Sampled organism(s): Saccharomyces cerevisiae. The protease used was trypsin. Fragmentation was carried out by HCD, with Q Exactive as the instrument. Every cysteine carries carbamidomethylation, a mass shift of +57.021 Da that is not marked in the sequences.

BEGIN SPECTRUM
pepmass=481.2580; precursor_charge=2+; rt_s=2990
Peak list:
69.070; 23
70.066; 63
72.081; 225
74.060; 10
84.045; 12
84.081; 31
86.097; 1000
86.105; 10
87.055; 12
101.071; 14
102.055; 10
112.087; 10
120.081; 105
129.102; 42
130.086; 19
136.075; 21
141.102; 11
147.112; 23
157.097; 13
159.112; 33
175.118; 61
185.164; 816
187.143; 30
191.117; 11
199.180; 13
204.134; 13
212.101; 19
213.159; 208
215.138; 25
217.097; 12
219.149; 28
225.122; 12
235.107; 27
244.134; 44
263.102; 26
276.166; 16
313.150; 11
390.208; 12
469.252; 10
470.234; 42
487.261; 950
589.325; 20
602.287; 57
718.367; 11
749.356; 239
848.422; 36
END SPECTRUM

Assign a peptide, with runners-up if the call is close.
IVFDPNTR [0.99]

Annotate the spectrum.
- y1, 175.12
- y2, 276.17
- y3, 390.21
- y4, 487.26
- y4(2+), 244.13
- y5, 602.29
- y6, 749.36
- y7, 848.42
- b2, 213.16
- y4-18, 469.25
- y4-17, 470.23
- a2, 185.16
- int(PN), 212.10
- int(FD-28), 235.11
- int(FD), 263.10
- int(PNT), 313.15
- immonium P, 70.07
- immonium V, 72.08
- immonium T, 74.06
- immonium L/I, 86.10
- immonium N, 87.06
- immonium R-17, 112.09
- immonium F, 120.08

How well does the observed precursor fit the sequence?
With a calculated m/z of 481.2587, the error comes to -1.5 ppm.